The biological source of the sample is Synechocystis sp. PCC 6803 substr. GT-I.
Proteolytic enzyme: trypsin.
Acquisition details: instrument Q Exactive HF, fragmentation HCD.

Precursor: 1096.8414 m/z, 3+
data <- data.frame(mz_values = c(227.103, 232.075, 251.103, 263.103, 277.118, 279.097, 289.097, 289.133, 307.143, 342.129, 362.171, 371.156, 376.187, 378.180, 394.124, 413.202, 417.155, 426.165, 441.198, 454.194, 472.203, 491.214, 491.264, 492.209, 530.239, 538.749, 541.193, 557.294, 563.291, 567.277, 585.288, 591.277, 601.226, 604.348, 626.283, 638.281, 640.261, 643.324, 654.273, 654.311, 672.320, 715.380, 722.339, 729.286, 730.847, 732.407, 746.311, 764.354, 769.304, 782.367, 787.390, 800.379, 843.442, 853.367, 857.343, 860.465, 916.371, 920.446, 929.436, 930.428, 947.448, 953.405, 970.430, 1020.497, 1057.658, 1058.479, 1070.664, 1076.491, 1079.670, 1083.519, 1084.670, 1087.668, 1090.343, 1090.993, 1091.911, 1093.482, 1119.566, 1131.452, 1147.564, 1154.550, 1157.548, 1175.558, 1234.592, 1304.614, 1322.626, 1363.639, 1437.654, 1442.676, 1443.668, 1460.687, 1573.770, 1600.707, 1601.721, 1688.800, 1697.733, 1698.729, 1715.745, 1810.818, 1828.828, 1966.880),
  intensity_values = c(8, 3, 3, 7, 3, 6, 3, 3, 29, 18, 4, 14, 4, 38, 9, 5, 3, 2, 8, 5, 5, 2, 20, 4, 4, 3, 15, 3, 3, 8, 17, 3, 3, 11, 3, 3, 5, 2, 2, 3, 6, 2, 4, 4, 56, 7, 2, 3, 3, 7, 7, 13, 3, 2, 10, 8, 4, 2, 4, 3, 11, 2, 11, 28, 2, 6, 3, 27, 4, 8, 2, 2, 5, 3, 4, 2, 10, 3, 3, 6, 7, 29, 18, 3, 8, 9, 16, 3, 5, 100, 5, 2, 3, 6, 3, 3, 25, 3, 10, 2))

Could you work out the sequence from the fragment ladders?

A precursor at m/z 1096.8414 with charge 3+ means a neutral mass of 3287.502 Da.

y-ion ladder, read starting at the C-terminus, from H2O plus a proton (19.018):
y2 307.143: +288.125 = a gap that fits C(+57.02) + K (order open)
y3 378.180: +71.037 = A
y4 491.264: +113.084 = L/I
y5 604.348: +113.084 = L/I
y6 732.407: +128.059 = Q
y7 860.465: +128.058 = Q
y8 1020.497: +160.032 = C(+57.02)
y9 1119.566: +99.069 = V
y10 1234.592: +115.026 = D
y11 1363.639: +129.047 = E
y12 1460.687: +97.048 = P
y13 1573.770: +113.083 = L/I
y14 1688.800: +115.030 = D
y16 1966.880: +278.080 = a gap that fits D + Y, or M + M(+15.99) (order open)
Subtract the last y ion from the whole peptide (MH+): 1321.63 = a gap (residues unknown)

b series, N-terminal residue first, counted from a proton (1.007):
b(n) 371.156: +370.149 = a gap (residues unknown)
b(n) 472.203: +101.047 = T
b(n) 585.288: +113.085 = L/I
b(n) 672.320: +87.032 = S
b(n) 800.379: +128.059 = Q
b(n) 947.448: +147.069 = F
b(n) 1076.491: +129.043 = E
b(n) 1175.558: +99.067 = V
b(n) 1322.626: +147.068 = F
b(n) 1437.654: +115.028 = D
b(n) 1600.707: +163.053 = Y
b(n) 1715.745: +115.038 = D
b(n) 1828.828: +113.083 = L/I

Reading, N- to C-terminus: [gap 370.149]TLSQFEVFDYDLPEDVC(+57.02)QQLLA[gap 288.125] (unresolved stretches are given as masses). Mass does not tell L from I, so L stands for either.

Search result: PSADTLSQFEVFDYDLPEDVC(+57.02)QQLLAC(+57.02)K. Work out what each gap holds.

Gap 370.149 -> PSAD (370.149)
Gap 288.125 -> C(+57.02)K (288.126)
Total: 3287.500 Da calculated, 3287.502 Da from the precursor.

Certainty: confident
Peak identities: 307.143 -> y2, 378.180 -> y3, 491.264 -> y4, 604.348 -> y5, 732.407 -> y6, 860.465 -> y7, 1020.497 -> y8, 1119.566 -> y9, 1234.592 -> y10, 1363.639 -> y11, 1460.687 -> y12, 730.847 -> y12^2, 1573.770 -> y13, 787.390 -> y13^2, 1688.800 -> y14, 1966.880 -> y16, 371.156 -> b4, 472.203 -> b5, 585.288 -> b6, 672.320 -> b7, 800.379 -> b8, 947.448 -> b9, 1076.491 -> b10, 1175.558 -> b11, 1322.626 -> b12, 1437.654 -> b13, 1600.707 -> b14, 1715.745 -> b15, 1828.828 -> b16, 289.133 -> y2-H2O, 715.380 -> y6-NH3, 843.442 -> y7-NH3, 1442.676 -> y12-H2O, 1443.668 -> y12-NH3, 722.339 -> y12-NH3^2, 454.194 -> b5-H2O, 567.277 -> b6-H2O, 654.311 -> b7-H2O, 782.367 -> b8-H2O, 929.436 -> b9-H2O, 930.428 -> b9-NH3, 1058.479 -> b10-H2O, 1157.548 -> b11-H2O, 1304.614 -> b12-H2O, 1697.733 -> b15-H2O, 1698.729 -> b15-NH3, 1810.818 -> b16-H2O, 557.294 -> a6, 1147.564 -> a11, 227.103 -> internal-PE, 232.075 -> internal-AC(+57.02), 251.103 -> internal-DY-CO, 263.103 -> internal-FD, 277.118 -> internal-FE, 279.097 -> internal-DY, 289.097 -> internal-C(+57.02)Q, 342.129 -> internal-PED, 362.171 -> internal-VFD, 376.187 -> internal-FEV, 394.124 -> internal-DYD, 417.155 -> internal-C(+57.02)QQ, 426.165 -> internal-FDY, 441.198 -> internal-PEDV, 491.214 -> internal-EVFD, 492.209 -> internal-SQFE, 530.239 -> internal-C(+57.02)QQL, 541.193 -> internal-FDYD, 601.226 -> internal-PEDVC(+57.02), 729.286 -> internal-PEDVC(+57.02)Q, 1601.721 -> b14 iso1